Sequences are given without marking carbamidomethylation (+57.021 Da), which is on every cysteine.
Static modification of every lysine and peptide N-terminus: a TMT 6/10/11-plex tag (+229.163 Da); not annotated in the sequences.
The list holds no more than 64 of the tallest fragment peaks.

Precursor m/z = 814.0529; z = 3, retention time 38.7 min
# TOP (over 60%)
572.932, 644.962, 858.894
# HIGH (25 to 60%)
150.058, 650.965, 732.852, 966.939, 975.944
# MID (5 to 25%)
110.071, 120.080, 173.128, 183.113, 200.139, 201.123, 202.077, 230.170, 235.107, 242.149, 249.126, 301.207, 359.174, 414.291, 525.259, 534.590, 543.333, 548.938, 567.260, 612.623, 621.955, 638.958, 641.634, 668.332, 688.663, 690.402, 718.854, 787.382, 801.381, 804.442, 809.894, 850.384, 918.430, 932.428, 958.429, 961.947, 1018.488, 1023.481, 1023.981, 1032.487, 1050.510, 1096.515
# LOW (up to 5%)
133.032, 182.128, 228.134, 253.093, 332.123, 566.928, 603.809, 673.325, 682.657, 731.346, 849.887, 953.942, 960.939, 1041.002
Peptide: AIEFNMDREEHDFSLQVM (99%)
PTMs: only the fixed ones; Elemental formula: C103[13C]4H163N26[15N]O34S2; Error: -1.4 ppm; Matched intensity: 54%; Termini: one end was not made by the enzyme; Stretches of unproven order: M6-D7
Peak assignments: b12^2 858.894 | b10^2 732.852 | b14-18^2 966.939 | b14^2 975.944 | y1 150.058 | Imm-H 110.071 | Imm-F 120.080 | b11^2 801.381 | b3 543.333 | b13^2 932.428 | y2 249.126 | b15^2 1032.487 | b7 1050.510 | intact tag 230.170 | b1 301.207 | b15-17^2 1023.981 | internal QV-28 200.139 | internal SL-28 173.128 | b9^2 668.332 | internal LQ 242.149 | b2 414.291 | y3-18 359.174 | b16^2 1096.515 | b12-17^2 850.384 | b15-18^2 1023.481 | internal SL-18 183.113 | b5 804.442 | b4 690.402 | internal FS 235.107 | internal SL 201.123 | b12-18^2 849.887 | internal QV 228.134 | internal HD 253.093 | b8^2 603.809

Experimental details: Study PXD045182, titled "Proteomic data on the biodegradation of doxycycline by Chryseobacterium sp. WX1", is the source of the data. Sampled organism(s): Chryseobacterium sp. P567. The sample: strain: WX1; material: cells; time: 24 h; medium: doxycycline degradation medium. For digestion, trypsin was used. Fragmentation by HCD; spectra measured on Orbitrap Exploris 480.